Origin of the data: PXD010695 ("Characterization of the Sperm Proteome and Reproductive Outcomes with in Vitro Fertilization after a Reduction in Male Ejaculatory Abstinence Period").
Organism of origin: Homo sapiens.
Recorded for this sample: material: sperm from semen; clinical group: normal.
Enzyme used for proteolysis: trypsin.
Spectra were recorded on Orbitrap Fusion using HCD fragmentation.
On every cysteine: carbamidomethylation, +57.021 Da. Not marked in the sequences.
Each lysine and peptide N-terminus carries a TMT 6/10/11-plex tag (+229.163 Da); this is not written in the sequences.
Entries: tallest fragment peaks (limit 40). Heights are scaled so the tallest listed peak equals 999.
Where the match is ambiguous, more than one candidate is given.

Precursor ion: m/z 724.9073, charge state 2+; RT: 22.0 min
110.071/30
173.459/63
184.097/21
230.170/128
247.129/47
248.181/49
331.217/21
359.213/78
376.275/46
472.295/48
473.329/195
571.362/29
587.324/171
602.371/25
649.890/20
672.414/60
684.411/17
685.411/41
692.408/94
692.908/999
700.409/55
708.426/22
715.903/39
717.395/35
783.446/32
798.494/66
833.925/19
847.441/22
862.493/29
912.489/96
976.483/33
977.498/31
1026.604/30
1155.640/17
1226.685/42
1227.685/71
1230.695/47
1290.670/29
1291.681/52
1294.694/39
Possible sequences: {"ELDIM[Oxidation]EPK": "secure, 99%"}
Formula: C58[13C]8H111N11[15N]2O20S
Intensity explained: 74%
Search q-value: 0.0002
From protein: 26S proteasome non-ATPase regulatory subunit 2 (PSMD2, Q13200)
Position in protein: 336-343
Taxon: Homo sapiens
Precursor neutral mass: 1447.800 Da
Labelled peaks:
- whole tag, 230.170
- a1, 331.217
- b1, 359.213
- y1, 376.275
- b2, 472.295
- y2, 473.329
- b3, 587.324
- y3, 602.371
- a4, 672.414
- y4-CH4SO, 685.411
- p-CH4SO^2, 692.908
- b4, 700.409
- p-H2O^2, 715.903
- b5-CH4SO, 783.446
- y5-CH4SO, 798.494
- b5, 847.441
- y5, 862.493
- b6-CH4SO, 912.489
- b6, 976.483
- y7-CH4SO, 1026.604